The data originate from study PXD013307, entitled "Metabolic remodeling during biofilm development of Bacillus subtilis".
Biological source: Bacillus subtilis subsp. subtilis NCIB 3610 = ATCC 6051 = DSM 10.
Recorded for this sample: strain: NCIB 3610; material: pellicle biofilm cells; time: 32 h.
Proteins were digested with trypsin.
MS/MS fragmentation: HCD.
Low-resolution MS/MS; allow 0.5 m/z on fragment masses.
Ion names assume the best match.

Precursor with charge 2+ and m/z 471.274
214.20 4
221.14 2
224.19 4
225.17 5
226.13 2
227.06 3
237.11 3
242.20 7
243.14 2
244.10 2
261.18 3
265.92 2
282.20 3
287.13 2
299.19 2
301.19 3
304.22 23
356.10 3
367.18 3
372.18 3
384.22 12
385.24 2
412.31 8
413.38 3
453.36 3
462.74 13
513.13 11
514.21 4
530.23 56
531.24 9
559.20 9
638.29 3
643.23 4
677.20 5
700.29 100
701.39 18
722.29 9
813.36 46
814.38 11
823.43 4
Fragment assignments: 304.22 [y2 +ER] | 530.23 [y4 +PE] | 643.23 [y5 +I] | 700.29 [y6 +G] | 813.36 [y7 +I] | 242.20 [b2 +KI] | 299.19 [b3 +G] | 412.31 [b4 +I] | 638.29 [b6 +PE] | 287.13 [y2-NH3] | 513.13 [y4-NH3] | 224.19 [b2-H2O] | 225.17 [b2-NH3] | 282.20 [b3-NH3] | 214.20 [a2] | 384.22 [b7++ or a4] | 413.38 [b4 M+1] | 514.21 [y4-NH3 M+1] | 531.24 [y4 M+1] | 701.39 [y6 M+1] | 814.38 [y7 M+1]
Peptide matches:
1. KIGIPEER (0.99)
Modified residues: none
Monoisotopic mass: 940.5342 Da
Share of listed intensity explained: 81%
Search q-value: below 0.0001
Protein: Alanine--tRNA ligase (alaS, O34526)
Position in protein: 143-150
Species: Bacillus subtilis
Order not fixed by the main ion series: P5-E6, E7-R8